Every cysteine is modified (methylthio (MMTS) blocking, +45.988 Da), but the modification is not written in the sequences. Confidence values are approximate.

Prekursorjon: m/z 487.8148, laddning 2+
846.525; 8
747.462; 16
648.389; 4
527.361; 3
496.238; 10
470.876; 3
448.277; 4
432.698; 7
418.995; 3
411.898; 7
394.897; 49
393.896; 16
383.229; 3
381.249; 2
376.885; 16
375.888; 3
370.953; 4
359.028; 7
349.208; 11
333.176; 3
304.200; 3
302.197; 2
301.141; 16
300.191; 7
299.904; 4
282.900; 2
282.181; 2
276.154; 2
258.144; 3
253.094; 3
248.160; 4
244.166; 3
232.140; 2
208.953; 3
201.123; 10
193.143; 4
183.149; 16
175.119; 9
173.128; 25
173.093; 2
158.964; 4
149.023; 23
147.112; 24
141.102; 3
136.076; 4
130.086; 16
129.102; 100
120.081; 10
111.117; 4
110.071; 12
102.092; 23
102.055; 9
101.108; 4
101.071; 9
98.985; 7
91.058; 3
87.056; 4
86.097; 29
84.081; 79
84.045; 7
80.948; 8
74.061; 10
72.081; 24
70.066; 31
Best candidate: KVVTVVTTK
Reliability: high
PTMs: none | Elemental formula: C44H83N11O13 | Theoretical neutral mass: 973.6172 Da | Error: -2.2 ppm | Bond coverage: 7 of 8 | Termini: one end was not made by the enzyme
Explained peaks: {"y1": 147.112, "y2": 248.160, "y3": 349.208, "y4": 448.277, "y6": 648.389, "y7": 747.462, "y8": 846.525, "b5": 527.361, "y1-H2O": 129.102, "y1-NH3": 130.086, "a1": 101.108, "imm. V": 72.081, "imm. T": 74.061, "imm. K-NH3": 84.081}

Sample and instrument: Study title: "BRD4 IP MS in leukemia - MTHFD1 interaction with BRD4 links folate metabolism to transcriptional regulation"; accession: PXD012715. Origin (species): Homo sapiens. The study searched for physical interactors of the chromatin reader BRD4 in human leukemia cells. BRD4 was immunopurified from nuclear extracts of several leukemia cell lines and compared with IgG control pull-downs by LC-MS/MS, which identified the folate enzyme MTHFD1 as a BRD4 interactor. Recorded for this sample: material: nuclear extract of leukemia cells; extract: BRD4 immunopurification, on-bead digest. Proteins were subjected to digestion with trypsin. Run on Q Exactive, fragmented with HCD.